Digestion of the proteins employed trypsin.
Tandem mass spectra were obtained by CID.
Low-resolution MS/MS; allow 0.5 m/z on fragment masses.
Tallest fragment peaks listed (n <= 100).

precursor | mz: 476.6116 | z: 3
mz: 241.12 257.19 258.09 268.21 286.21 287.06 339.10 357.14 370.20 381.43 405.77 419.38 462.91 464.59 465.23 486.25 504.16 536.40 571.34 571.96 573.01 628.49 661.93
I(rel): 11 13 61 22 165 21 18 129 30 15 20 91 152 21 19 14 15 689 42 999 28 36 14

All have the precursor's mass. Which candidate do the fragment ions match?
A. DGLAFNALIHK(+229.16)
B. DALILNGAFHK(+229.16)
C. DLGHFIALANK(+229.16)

Answer A: DGLAFNALIHK(+229.16). Matched fragment ions of the b and y series: 10 for A, 1 for B and 2 for C.

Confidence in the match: 0.99
Peak labels:
a3+: 258.09
b3-H2O+: 268.21
b3+: 286.21
b4+: 357.14
y4++: 370.20
y5++: 405.77
y9+++: 419.38
y6++: 462.91
y7++: 536.40
y8++: 571.96
y9++: 628.49